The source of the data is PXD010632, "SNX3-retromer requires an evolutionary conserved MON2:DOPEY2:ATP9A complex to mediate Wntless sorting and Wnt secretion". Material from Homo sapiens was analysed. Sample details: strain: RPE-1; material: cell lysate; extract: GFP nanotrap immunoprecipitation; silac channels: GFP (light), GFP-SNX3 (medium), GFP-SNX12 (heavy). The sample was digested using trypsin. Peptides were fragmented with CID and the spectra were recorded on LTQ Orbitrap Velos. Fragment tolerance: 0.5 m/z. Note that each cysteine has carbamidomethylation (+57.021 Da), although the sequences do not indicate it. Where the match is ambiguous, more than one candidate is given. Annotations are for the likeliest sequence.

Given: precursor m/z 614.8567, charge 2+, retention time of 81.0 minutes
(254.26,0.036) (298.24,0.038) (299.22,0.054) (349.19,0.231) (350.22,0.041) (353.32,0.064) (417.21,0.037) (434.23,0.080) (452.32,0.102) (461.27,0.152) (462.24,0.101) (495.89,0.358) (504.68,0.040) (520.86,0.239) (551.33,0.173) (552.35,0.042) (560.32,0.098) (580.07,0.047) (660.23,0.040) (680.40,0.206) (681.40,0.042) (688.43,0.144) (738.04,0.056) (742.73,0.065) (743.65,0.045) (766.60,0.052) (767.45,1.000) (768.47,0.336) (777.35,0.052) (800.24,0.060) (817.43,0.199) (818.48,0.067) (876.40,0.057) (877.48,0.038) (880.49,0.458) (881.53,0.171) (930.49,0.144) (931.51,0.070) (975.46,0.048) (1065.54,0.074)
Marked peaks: 254.26 is y2 +VK[Label:13C(6)15N(2)]; 353.32 is y3 +V; 452.32 is y4 +V; 551.33 is y5 +V; 680.40 is y6 +E; 767.45 is y7 +S; 880.49 is y8 +I; 1065.54 is y10 +GQ; 349.19 is b3 +YGQ; 462.24 is b4 +I; 777.35 is b7 +SEV; 876.40 is b8 +V; 975.46 is b9 +V; 495.89 is y9-H2O^2; 660.23 is b6-H2O; 434.23 is a4; 350.22 is b3 isotope; 552.35 is y5 isotope; 681.40 is y6 isotope; 768.47 is y7 isotope; 877.48 is b8 isotope; 881.53 is y8 isotope
Candidate: YGQISEVVVVK[Label:13C(6)15N(2)]
ID confidence: 0.99
Next best: none in contention
Mods: a heavy SILAC label on K11; Mass error: +2.8 ppm; Source protein: Cold-inducible RNA-binding protein (CIRBP, Q14011); Location: 29-39; Organism: Homo sapiens; Observed mass: 1227.699 Da